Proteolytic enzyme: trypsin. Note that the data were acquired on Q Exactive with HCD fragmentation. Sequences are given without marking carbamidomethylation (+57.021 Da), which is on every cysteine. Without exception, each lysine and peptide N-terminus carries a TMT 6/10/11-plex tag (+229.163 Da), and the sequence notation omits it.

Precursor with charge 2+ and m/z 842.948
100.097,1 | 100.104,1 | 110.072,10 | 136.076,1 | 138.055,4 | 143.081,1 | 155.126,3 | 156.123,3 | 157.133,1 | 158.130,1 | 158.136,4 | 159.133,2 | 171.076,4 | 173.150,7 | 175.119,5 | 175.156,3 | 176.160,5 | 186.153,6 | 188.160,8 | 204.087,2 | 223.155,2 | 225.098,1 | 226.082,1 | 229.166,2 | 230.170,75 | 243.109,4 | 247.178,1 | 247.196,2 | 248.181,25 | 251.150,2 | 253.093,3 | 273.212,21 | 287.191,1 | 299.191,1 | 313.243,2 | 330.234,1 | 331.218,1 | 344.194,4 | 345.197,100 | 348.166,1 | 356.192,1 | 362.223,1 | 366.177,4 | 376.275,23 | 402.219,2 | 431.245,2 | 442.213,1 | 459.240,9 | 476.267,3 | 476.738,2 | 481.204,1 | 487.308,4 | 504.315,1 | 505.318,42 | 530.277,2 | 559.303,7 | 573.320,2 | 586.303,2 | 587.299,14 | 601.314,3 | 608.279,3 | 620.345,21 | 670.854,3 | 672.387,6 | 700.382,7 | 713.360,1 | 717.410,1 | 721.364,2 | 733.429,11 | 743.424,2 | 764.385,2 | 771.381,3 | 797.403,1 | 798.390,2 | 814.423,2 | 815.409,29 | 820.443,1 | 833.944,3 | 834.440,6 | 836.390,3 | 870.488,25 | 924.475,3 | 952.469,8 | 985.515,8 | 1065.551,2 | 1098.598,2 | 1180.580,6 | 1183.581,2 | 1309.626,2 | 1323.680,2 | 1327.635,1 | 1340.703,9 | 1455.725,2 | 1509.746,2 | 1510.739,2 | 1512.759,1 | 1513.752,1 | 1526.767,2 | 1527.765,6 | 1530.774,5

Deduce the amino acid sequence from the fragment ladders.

Neutral mass 1683.881 Da (precursor m/z 842.948, 2+).

y series, reading in from the C-terminus, initial value water plus a proton (19.018):
y1 376.275: +357.257 = K(+229.16)
y2 505.318: +129.043 = E
y3 620.345: +115.027 = D
y4 733.429: +113.084 = L/I
y5 870.488: +137.059 = H
y6 985.515: +115.027 = D
y7 1098.598: +113.083 = L/I
y9 1340.703: +242.105 = a gap (could be N + Q, in either order)
Whole peptide (MH+) minus the last y ion: 344.19 = a mass that would fit D, after taking off the terminal +229.16

b-ion ladder, read starting at the N-terminus, from a single proton (1.007):
b1 345.197: +344.190 = a mass that would fit D, after taking off the terminal +229.16
b2 459.240: +114.043 = N
b3 587.299: +128.059 = Q
b4 700.382: +113.083 = L/I
b5 815.409: +115.027 = D
b6 952.469: +137.060 = H
b7 1065.551: +113.082 = L/I
b8 1180.580: +115.029 = D
b9 1309.626: +129.046 = E
Remaining mass between the last b ion and MH+ - H2O: 357.25 = K(+229.16)

Sequence with mass gaps: <344.190>NQLDHLDEK. Leu and Ile weigh the same, so both are written L.

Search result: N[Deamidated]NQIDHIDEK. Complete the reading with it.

344.190 = [TMT6plex]-N[Deamidated] (calculated 344.190)
The whole peptide comes to 1683.883 Da, against 1683.881 measured.

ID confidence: 99%
Fragment matches: 110.072 = H immonium | 223.155 = int(HI-CO) | 225.098 = int(DH-CO) | 230.170 = intact tag | 243.109 = int(NQ) | 251.150 = int(HI) | 253.093 = int(DH) | 345.197 = b1+ | 356.192 = int(NQI) | 366.177 = int(IDH) | 376.275 = y1+ | 431.245 = a2+ | 442.213 = b2-NH3+ | 459.240 = b2+ | 476.738 = b6++ | 481.204 = int(DHID) | 487.308 = y2-H2O+ | 505.318 = y2+ | 559.303 = a3+ | 587.299 = b3+ | 620.345 = y3+ | 670.854 = y9++ | 672.387 = a4+ | 700.382 = b4+ | 733.429 = y4+ | 797.403 = b5-H2O+ | 798.390 = b5-NH3+ | 815.409 = b5+ | 833.944 = precursor-H2O++ | 834.440 = precursor-NH3++ | 870.488 = y5+ | 924.475 = a6+ | 952.469 = b6+ | 985.515 = y6+ | 1065.551 = b7+ | 1098.598 = y7+ | 1180.580 = b8+ | 1309.626 = b9+ | 1323.680 = y9-NH3+ | 1340.703 = y9+